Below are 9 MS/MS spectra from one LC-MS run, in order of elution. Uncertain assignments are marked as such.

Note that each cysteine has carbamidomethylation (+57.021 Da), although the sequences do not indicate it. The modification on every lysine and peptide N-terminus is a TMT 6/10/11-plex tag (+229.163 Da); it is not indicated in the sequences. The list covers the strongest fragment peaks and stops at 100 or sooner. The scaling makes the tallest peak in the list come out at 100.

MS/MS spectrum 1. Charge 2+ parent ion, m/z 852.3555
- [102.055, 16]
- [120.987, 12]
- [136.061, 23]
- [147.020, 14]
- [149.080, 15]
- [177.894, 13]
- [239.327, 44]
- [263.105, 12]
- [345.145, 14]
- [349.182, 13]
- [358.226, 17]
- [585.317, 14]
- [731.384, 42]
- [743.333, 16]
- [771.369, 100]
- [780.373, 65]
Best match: not identified
Neutral mass: 1702.696 Da

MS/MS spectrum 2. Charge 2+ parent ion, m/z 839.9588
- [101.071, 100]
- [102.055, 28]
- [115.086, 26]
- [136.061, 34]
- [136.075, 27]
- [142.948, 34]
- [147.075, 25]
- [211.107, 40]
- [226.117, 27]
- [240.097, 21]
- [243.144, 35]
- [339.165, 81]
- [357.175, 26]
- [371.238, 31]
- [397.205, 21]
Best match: no reliable match
Neutral mass: 1677.903 Da

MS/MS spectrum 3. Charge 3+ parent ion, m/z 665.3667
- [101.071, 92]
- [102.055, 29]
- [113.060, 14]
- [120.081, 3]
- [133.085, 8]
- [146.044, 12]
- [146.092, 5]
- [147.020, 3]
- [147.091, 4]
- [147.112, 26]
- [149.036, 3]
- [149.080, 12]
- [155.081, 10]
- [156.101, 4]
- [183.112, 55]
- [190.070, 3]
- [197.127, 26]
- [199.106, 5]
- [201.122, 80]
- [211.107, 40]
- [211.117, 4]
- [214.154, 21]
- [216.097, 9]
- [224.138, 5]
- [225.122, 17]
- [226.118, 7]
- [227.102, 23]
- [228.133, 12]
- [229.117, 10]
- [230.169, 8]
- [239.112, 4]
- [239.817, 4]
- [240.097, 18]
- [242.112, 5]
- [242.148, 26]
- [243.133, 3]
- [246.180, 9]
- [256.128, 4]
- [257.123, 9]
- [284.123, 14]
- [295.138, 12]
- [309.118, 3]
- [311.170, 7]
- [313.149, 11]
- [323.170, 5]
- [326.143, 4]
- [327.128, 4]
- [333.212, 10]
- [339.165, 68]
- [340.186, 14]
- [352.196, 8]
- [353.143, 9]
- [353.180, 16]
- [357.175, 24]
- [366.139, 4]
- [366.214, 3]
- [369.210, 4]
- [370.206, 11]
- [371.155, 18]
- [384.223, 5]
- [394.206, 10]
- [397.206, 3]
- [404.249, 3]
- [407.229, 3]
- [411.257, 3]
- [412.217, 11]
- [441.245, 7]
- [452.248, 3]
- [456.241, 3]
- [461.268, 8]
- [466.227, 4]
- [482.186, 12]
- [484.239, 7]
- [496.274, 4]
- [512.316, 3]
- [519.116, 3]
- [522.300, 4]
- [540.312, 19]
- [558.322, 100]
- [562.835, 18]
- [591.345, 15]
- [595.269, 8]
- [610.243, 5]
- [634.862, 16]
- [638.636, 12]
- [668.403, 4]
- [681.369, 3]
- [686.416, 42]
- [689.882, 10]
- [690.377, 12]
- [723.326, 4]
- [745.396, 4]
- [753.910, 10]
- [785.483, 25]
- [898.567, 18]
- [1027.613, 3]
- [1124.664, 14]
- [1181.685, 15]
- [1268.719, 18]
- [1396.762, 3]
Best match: PQAVPVSFEFSEAK [less likely]
Neutral mass: 1993.078 Da
Peak identities: 101.07 imm. Q | 102.06 imm. E | 120.08 imm. F | 230.17 cleaved tag

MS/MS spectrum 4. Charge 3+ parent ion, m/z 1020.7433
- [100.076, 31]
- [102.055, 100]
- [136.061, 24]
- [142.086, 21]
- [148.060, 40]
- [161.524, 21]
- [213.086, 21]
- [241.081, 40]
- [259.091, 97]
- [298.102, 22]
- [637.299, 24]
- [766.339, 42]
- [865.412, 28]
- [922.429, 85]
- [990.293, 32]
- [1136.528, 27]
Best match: unknown
Neutral mass: 3059.208 Da

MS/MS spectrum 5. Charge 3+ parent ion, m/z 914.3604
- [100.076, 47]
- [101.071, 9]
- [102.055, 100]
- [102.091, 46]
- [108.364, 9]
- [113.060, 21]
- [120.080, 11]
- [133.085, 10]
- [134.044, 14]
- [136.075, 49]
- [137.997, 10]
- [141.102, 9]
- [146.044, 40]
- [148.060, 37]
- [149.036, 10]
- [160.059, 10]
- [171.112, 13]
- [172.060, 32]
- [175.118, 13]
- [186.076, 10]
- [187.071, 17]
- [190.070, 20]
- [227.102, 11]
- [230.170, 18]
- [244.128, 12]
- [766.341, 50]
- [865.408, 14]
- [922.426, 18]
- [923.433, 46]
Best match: no reliable match
Neutral mass: 2740.059 Da

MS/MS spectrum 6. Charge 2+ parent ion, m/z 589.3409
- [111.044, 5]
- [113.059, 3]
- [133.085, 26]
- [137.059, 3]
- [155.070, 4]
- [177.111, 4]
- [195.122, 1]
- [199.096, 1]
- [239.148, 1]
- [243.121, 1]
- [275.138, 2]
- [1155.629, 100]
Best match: M[Oxidation]GRLRGSR [about even]
Neutral mass: 1176.667 Da
Peak identities: none made

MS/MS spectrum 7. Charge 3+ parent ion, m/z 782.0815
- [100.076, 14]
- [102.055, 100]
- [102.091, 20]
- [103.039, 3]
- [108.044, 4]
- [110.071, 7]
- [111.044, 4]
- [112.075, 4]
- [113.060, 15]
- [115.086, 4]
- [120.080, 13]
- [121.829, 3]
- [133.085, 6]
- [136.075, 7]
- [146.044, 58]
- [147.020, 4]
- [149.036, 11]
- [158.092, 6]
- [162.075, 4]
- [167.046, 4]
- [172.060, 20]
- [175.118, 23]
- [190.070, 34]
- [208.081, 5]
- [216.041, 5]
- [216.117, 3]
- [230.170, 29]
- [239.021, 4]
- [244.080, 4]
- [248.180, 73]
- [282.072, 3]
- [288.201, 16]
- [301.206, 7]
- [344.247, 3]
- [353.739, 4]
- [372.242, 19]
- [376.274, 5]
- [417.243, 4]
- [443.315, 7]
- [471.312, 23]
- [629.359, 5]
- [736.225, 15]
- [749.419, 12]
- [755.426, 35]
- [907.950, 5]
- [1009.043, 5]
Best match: AAARRITYHGGNTNTGDALR [more likely than not]
Neutral mass: 2343.223 Da
Peak identities: 110.07 imm. H | 136.08 imm. Y | 158.09 y(1)-NH3 | 175.12 y(1) | 230.17 cleaved tag | 288.20 y(2) | 301.21 b(1) | 344.25 a(2) | 372.24 b(2) | 749.42 b(12) 2+

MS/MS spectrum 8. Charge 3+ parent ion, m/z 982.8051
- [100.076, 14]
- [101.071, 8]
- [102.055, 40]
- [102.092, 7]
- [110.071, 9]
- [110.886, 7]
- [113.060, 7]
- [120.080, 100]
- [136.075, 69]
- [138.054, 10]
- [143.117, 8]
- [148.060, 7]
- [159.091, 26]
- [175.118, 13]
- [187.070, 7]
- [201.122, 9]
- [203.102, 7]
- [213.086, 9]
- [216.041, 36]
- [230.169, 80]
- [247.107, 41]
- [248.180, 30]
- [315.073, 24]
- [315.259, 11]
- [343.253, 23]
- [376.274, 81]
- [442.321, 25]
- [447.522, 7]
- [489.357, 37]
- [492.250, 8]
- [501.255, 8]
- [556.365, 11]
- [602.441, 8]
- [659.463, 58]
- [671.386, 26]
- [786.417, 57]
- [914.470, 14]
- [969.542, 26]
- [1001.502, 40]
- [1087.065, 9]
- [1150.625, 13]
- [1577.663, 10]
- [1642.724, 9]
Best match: unidentified
Neutral mass: 2945.393 Da

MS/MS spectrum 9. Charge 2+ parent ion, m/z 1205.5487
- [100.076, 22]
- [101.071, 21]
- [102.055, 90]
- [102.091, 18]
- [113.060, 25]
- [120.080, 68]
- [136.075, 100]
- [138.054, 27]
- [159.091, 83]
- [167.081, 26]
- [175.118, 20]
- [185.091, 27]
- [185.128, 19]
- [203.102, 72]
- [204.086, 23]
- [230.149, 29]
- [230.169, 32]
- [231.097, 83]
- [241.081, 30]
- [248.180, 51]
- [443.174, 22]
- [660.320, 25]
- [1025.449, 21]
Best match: none found
Neutral mass: 2409.083 Da

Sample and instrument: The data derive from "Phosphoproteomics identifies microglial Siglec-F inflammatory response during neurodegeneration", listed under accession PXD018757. The origin of the sample is Mus musculus. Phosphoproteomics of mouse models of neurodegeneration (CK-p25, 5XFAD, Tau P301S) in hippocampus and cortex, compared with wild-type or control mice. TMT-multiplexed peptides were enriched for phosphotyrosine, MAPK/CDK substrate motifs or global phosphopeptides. Experimental condition: method: TMT labelled, phosphopeptide enrichment, LC-MS/MS; extract: phosphotyrosine enrichment. Digestion of the proteins employed trypsin. Ion dissociation was performed by HCD.